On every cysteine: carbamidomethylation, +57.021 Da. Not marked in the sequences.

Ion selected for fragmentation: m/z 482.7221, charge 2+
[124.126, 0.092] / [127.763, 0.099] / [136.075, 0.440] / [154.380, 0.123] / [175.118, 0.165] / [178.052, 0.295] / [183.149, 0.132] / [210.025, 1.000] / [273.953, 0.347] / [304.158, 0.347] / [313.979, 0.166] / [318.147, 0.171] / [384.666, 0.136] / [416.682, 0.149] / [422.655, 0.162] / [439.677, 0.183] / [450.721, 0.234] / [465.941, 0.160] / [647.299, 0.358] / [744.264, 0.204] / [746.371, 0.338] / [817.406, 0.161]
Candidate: M[Oxidation]AVELDDR (very strong)
Modifications: oxidation on M1; Elemental formula: C38H65N11O16S; Calculated monoisotopic mass: 963.4331 Da; Share of listed intensity explained: 22%; Bonds covered: 4 of 7; Precursor neutral mass: 963.430 Da; Order not fixed by the main ion series: E4-D7
Peaks accounted for:
ion	m/z
y1	175.118
b3	318.147
y5	647.299
y6	746.371
y7	817.406

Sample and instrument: The proteins were cleaved with trypsin. Spectra from LTQ Orbitrap Elite, fragmentation method HCD.